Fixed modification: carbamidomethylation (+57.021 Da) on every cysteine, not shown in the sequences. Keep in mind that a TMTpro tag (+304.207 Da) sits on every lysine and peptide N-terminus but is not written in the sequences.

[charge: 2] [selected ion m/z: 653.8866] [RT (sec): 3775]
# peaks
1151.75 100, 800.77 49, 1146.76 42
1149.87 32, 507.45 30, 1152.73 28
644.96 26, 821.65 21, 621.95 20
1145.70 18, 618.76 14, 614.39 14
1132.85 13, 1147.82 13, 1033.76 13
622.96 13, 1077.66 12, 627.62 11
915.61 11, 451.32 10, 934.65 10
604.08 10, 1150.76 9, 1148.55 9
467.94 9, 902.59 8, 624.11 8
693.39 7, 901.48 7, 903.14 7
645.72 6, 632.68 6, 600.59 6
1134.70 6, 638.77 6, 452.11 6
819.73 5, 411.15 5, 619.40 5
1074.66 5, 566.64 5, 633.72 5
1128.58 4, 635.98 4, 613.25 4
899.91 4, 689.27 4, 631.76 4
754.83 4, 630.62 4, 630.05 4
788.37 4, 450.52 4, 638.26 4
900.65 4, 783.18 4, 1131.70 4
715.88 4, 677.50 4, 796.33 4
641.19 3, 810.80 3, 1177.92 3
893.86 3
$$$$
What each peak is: y5 (614.39), y7 +SV (800.77), y8 +D (915.61), b2 +SD (507.45), b4 +SV (693.39), b5 +Q (821.65), b6 +L (934.65), b7 +V (1033.76), b8 +V (1132.85), precursor-H2O++ (644.96)
Leading candidate: SDSVQLVVR
Match confidence: near certain
Mods: only the fixed ones
Theoretical neutral mass: 1305.7577 Da
Share of listed intensity explained: 27%
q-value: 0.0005
Protein: Arrestin-C (Arr3, Q9EQP6)
Protein positions: 158-166
Organism: Mus musculus
Residues the ladder does not order: S3-V4

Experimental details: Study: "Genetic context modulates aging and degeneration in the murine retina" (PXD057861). Organism(s): Mus musculus. Sample details: material: retina; mixed conditions: nine mouse strains at 4, 12 and 18 months, both sexes, plus pooled carrier channel. Enzymatic digestion was performed using trypsin. Fragmentation was carried out by CID, with Orbitrap Eclipse as the instrument. Fragments were measured at unit resolution, so match them within 0.5 m/z.